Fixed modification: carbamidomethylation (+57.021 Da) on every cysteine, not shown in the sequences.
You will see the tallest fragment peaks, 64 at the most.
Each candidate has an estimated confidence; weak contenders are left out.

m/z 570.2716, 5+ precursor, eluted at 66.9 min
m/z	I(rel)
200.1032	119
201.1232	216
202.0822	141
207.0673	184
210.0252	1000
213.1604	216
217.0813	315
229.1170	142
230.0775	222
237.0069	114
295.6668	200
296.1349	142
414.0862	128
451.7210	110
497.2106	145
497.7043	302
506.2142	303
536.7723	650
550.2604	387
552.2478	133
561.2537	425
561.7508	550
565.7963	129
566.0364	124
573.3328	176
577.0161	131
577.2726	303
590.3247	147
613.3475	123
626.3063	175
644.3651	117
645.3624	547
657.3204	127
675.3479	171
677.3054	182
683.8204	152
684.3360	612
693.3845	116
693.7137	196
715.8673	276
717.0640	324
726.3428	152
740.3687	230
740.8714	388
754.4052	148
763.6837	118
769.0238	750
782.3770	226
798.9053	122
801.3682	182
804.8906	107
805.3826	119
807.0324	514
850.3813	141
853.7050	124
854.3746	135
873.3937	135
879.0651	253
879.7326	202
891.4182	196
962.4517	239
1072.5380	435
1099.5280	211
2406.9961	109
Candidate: IVSENPQREACSYTIHAEGDERGTK (0.90)
Elemental formula: C117H187N37O44S; Monoisotopic mass: 2846.3253 Da; Explained intensity: 24%; Backbone bonds with an ion: 9 of 24; Protein's organism: Homo sapiens
Marked peaks:
213.1604  b2
295.6668  y5 2+
550.2604  y10 2+
590.3247  y5
657.3204  y12 2+
677.3054  b12-H2O 2+
769.0238  y20 3+
782.3770  y14 2+
807.0324  y21 3+
873.3937  y8-H2O
879.0651  y23 3+
891.4182  y8
962.4517  y9
1099.5280  y10

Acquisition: Organisms in this study: Homo sapiens and Mus musculus. Protease: trypsin. Mass spectrometer used: Q Exactive.